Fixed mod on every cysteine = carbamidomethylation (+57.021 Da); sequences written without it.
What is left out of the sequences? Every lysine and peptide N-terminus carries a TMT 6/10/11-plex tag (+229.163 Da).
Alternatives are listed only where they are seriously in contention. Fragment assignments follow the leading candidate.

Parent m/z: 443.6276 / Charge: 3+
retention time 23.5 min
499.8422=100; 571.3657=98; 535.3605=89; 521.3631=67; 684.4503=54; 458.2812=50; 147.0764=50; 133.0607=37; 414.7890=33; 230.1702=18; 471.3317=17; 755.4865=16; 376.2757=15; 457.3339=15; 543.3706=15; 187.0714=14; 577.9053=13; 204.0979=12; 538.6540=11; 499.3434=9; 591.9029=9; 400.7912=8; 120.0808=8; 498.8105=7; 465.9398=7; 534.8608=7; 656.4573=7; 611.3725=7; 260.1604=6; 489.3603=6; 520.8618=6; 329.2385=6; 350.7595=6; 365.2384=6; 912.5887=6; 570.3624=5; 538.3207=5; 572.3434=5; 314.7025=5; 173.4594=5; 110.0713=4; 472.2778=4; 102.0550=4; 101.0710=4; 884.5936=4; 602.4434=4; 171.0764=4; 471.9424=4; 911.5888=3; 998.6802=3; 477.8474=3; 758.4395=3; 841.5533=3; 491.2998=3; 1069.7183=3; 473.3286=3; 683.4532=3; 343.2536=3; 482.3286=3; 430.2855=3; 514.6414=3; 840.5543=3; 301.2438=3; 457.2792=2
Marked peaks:
immonium Q: 101.07
y1: 147.08
cleaved tag: 230.17
y2: 260.16
b1: 343.25
b2++: 350.76
b3++: 414.79
b4++: 471.33
b5++: 499.84
b6++: 535.36
b7++: 591.90
b5: 998.68
b6: 1069.72
What it could be:
- LKQIGALQ | 99%
PTMs: only the fixed ones; Chemical formula: C55[13C]8H111N13[15N]2O15; Calculated monoisotopic mass: 1327.8593 Da; Error: +1.2 ppm; Share of listed intensity explained: 36%; Protein: Glutaredoxin-1 (GLRX, P35754); Taxon: Homo sapiens; Neutral mass: 1327.861 Da; Order taken from the database: none

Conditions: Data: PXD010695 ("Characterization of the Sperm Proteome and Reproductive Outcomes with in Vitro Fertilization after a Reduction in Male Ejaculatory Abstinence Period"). Biological source: Homo sapiens. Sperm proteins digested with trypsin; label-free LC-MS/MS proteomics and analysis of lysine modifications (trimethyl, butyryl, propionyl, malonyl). Experimental condition: material: sperm from semen; clinical group: normal. Protease: trypsin. Recorded with HCD fragmentation (instrument: Orbitrap Fusion).